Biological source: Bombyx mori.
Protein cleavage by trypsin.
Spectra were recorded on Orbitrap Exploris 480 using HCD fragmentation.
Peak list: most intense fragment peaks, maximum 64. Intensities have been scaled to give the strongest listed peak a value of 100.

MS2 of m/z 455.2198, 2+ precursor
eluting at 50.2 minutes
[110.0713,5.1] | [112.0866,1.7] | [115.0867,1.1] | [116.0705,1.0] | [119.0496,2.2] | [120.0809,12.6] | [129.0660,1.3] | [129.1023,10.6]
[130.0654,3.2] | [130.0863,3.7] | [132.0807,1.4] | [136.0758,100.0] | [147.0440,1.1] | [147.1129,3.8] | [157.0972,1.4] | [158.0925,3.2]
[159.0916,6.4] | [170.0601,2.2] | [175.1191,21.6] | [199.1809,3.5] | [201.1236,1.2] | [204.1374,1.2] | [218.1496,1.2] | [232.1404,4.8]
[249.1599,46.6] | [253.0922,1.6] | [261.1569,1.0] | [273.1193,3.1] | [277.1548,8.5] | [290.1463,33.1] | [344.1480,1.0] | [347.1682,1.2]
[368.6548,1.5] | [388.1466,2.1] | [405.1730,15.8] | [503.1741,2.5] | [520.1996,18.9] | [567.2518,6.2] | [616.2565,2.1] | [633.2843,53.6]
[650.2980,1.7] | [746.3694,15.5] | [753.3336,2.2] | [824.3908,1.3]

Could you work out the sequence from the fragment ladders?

The precursor ion (m/z 455.2198, charge 2+) has a neutral mass of 908.425 Da.

The y ions, taken from the C-terminus, build up from water plus a proton (19.018):
y1 175.1191: +156.1013 = R
y2 290.1463: +115.0272 = D
y3 405.1730: +115.0267 = D
y4 520.1996: +115.0266 = D
y5 633.2843: +113.0847 = L/I
y6 746.3694: +113.0851 = L/I
Interval from the last y ion to the full peptide (MH+): 163.06 = Y

Spectrum assigned to YLIDDDR (calc. 908.424 Da). Telling L from I takes more than these masses.

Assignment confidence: 99%
Annotation: 175.1191 -> y1 +R; 290.1463 -> y2 +D; 405.1730 -> y3 +D; 520.1996 -> y4 +D; 633.2843 -> y5 +I; 746.3694 -> y6 +L; 277.1548 -> b2 +YL; 158.0925 -> y1-NH3; 273.1193 -> y2-NH3; 388.1466 -> y3-NH3; 503.1741 -> y4-NH3; 616.2565 -> y5-NH3; 249.1599 -> a2; 344.1480 -> IDD internal; 112.0866 -> imm R-NH3; 136.0758 -> imm Y